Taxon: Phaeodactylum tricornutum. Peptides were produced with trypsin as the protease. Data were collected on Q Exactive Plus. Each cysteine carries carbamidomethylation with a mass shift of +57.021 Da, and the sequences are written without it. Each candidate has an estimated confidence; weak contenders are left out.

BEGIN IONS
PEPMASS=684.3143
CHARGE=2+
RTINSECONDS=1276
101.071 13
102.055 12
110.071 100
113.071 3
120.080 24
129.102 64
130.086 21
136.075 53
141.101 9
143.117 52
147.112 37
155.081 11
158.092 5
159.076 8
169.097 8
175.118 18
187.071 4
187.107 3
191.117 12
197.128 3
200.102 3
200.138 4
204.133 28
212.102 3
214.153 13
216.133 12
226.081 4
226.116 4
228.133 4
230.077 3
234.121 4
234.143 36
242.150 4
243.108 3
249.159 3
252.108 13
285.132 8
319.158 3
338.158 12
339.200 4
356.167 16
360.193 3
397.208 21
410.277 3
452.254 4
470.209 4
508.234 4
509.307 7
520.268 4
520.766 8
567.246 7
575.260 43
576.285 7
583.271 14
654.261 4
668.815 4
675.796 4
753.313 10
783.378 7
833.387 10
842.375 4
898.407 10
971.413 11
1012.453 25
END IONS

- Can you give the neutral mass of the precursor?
  Multiplying (m/z − 1.00728) by 2 gives a neutral mass of 1366.614 Da.

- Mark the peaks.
  imm(E) at 102.055, imm(H) at 110.071, imm(F) at 120.080, y1-H2O at 129.102, y1-NH3 at 130.086, imm(Y) at 136.075, y1 at 147.112, internal GE-CO at 159.076, internal GE at 187.071, a2 at 191.117, y2-H2O at 216.133, internal ND at 230.077, y2 at 234.143, internal HN at 252.108, internal FH at 285.132, b3-H2O at 338.158, b3 at 356.167, y3 at 397.208, b4 at 470.209, y4-H2O at 508.234, y10²⁺ at 575.260, y5 at 583.271, b6-H2O at 654.261, prec-NH3²⁺ at 675.796, y7 at 783.378, b8 at 842.375, y8 at 898.407, b9 at 971.413, y9 at 1012.453

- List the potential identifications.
  AFHNDSLGEYSK (near certain)

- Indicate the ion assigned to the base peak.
  The peak at m/z 110.071 is imm(H): the immonium ion of histidine.

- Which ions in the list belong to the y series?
  y1, y2, y3, y5, y7, y8, y9 and y10.

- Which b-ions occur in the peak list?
  b3, b4, b8 and b9.

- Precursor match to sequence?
  Computed m/z 684.3149, giving -0.9 ppm error.